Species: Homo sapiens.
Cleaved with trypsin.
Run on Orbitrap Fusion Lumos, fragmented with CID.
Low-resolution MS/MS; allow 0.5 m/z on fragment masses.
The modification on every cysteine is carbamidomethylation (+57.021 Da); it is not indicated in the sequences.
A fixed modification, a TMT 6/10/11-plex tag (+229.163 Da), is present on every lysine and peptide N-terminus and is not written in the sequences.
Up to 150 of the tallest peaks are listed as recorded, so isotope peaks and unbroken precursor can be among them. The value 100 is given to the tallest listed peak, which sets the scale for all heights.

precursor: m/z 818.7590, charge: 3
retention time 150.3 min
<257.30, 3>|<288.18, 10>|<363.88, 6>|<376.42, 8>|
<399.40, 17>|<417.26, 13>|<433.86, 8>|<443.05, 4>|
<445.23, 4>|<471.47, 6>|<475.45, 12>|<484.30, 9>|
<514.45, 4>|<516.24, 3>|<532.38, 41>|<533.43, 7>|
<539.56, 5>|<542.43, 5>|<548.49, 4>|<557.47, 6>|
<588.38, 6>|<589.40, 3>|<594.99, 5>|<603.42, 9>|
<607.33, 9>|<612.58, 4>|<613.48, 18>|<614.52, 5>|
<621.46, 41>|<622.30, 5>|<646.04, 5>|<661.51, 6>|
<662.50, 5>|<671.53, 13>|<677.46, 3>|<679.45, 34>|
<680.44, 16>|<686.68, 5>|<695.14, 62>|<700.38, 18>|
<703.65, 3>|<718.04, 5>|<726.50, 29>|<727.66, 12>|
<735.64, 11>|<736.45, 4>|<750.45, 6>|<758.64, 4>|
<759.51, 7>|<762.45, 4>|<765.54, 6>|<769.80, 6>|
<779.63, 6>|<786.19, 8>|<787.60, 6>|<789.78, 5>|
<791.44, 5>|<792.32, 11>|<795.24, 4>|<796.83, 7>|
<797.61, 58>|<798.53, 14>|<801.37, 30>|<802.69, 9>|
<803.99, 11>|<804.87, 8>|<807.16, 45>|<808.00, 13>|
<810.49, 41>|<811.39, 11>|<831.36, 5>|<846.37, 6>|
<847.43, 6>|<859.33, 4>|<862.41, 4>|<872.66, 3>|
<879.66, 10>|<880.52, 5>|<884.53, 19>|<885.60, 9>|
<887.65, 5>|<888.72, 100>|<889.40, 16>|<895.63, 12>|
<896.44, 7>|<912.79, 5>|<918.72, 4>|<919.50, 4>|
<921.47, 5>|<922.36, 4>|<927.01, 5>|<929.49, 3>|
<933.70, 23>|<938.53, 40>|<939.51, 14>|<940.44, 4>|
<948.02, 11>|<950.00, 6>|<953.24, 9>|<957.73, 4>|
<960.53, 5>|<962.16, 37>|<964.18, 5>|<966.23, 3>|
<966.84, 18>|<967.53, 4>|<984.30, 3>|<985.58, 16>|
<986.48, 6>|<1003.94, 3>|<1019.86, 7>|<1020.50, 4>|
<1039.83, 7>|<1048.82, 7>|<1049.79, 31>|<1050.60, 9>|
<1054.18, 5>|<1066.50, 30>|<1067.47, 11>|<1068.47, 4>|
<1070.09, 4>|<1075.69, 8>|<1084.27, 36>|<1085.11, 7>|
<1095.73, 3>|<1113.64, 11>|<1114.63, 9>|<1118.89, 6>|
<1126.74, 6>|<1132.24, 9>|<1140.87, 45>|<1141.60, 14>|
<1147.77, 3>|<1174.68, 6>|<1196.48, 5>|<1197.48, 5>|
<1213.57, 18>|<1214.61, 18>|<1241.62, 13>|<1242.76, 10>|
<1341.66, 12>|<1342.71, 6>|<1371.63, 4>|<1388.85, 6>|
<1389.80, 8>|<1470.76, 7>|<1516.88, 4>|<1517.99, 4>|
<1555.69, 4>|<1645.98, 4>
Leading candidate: LQAALASTQQFQQMFDELR (firm, 99%)
Theoretical neutral mass: 2453.2576 Da
Precursor mass error: -1.0 ppm
Matched intensity: 55%
Bonds covered: 16 of 18
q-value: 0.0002
Order not fixed by the main ion series: L1-Q2, L5-A6
Fragment assignments: 288.18 is y2, 399.40 is y3-H2O or b6²⁺, 417.26 is y3, 471.47 is b2, 532.38 is y4, 533.43 is y4 13C, 542.43 is b3, 607.33 is y9²⁺, 613.48 is b4, 614.52 is b4 13C, 621.46 is b10²⁺, 671.53 is y10²⁺, 679.45 is y5, 680.44 is y5 13C, 695.14 is b11²⁺, 726.50 is b5 or y11-H2O²⁺, 735.64 is y11²⁺, 786.19 is y12²⁺, 797.61 is b6, 798.53 is b6 13C, 810.49 is y6, 811.39 is y6 13C, 879.66 is b14-H2O²⁺, 884.53 is b7, 885.60 is b7 13C, 888.72 is b14²⁺, 938.53 is y7, 939.51 is y7 13C, 948.02 is y16-H2O²⁺, 953.24 is b15-H2O²⁺, 962.16 is b15²⁺, 985.58 is b8, 986.48 is b8 13C, 1066.50 is y8, 1067.47 is y8 13C, 1084.27 is b17²⁺, 1095.73 is b9-H2O, 1113.64 is b9, 1114.63 is b9 13C, 1140.87 is b18²⁺, 1213.57 is y9, 1341.66 is y10, 1342.71 is y10 13C, 1388.85 is b11, 1516.88 is b12, 1517.99 is b12 13C